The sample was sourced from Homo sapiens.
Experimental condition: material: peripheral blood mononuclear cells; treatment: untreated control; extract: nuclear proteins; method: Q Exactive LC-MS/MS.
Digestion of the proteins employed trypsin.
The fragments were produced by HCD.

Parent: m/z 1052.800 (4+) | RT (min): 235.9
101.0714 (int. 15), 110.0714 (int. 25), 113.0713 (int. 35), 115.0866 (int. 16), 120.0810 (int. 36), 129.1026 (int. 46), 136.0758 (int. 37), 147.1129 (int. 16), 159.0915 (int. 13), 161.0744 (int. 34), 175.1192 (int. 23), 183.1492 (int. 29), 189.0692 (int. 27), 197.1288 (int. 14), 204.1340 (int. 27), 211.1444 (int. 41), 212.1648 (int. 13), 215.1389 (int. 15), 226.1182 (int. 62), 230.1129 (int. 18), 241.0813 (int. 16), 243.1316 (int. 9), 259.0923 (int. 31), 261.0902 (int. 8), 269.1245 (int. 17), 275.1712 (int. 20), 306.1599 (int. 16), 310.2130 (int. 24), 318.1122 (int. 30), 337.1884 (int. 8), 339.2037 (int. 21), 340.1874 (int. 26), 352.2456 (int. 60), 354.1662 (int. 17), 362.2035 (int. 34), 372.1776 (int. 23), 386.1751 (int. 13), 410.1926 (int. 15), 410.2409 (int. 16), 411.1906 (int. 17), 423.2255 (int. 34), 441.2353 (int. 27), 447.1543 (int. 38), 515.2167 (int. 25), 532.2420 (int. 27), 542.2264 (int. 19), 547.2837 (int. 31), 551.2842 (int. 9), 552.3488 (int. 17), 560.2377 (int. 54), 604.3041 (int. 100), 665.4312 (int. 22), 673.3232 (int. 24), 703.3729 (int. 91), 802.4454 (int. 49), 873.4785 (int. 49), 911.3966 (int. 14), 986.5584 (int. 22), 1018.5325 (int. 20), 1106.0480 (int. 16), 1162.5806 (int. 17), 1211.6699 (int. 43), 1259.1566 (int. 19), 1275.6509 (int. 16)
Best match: GMEELIPLVNKLQDAFSSIGQSC(cam)HLDLPQIAVVGGQSAGK isolated at M+1 (0.85); else other (0.15)
Monoisotopic mass: 4206.1453 Da | Intensity explained: 69% | Bond coverage: 16 of 39 | Source protein: Dynamin-2 (DNM2, P50570) | Precursor neutral mass: 4207.171 Da (M+1 peak) | Order not fixed by the main ion series: G1-M2, P7-L27, P28-Q29, G35-Q36
Annotation:
101.0714 (int. 15) (imm Q), 110.0714 (int. 25) (imm H), 113.0713 (int. 35) (?), 115.0866 (int. 16) (?), 120.0810 (int. 36) (imm F), 129.1026 (int. 46) (y1-H2O), 136.0758 (int. 37) (?), 147.1129 (int. 16) (y1), 159.0915 (int. 13) (?), 161.0744 (int. 34) (a2), 175.1192 (int. 23) (?), 183.1492 (int. 29) (int. IP-CO), 189.0692 (int. 27) (b2), 197.1288 (int. 14) (?), 204.1340 (int. 27) (y2), 211.1444 (int. 41) (int. IP), 212.1648 (int. 13) (?), 215.1389 (int. 15) (int. EL-CO), 226.1182 (int. 62) (int. PQ), 230.1129 (int. 18) (?), 241.0813 (int. 16) (int. EE-H2O), 243.1316 (int. 9) (int. EL), 259.0923 (int. 31) (int. EE), 261.0902 (int. 8) (int. ME), 269.1245 (int. 17) (?), 275.1712 (int. 20) (y3), 306.1599 (int. 16) (?), 310.2130 (int. 24) (int. PLV), 318.1122 (int. 30) (b3), 337.1884 (int. 8) (?), 339.2037 (int. 21) (int. LPQ), 340.1874 (int. 26) (?), 352.2456 (int. 60) (?), 354.1662 (int. 17) (int. EEL-H2O), 362.2035 (int. 34) (y4), 372.1776 (int. 23) (int. EEL), 386.1751 (int. 13) (?), 410.1926 (int. 15) (?), 410.2409 (int. 16) (int. PQIA), 411.1906 (int. 17) (?), 423.2255 (int. 34) (?), 441.2353 (int. 27) (?), 447.1543 (int. 38) (b4), 515.2167 (int. 25) (?), 532.2420 (int. 27) (a5), 542.2264 (int. 19) (b5-H2O), 547.2837 (int. 31) (y6), 551.2842 (int. 9) (?), 552.3488 (int. 17) (int. PLVNK), 560.2377 (int. 54) (b5), 604.3041 (int. 100) (y7), 665.4312 (int. 22) (int. PLVNKL), 673.3232 (int. 24) (b6), 703.3729 (int. 91) (y8), 802.4454 (int. 49) (y9), 873.4785 (int. 49) (y10), 911.3966 (int. 14) (?), 986.5584 (int. 22) (y11), 1018.5325 (int. 20) (?), 1106.0480 (int. 16) (?), 1162.5806 (int. 17) (?), 1211.6699 (int. 43) (y13), 1259.1566 (int. 19) (?), 1275.6509 (int. 16) (?)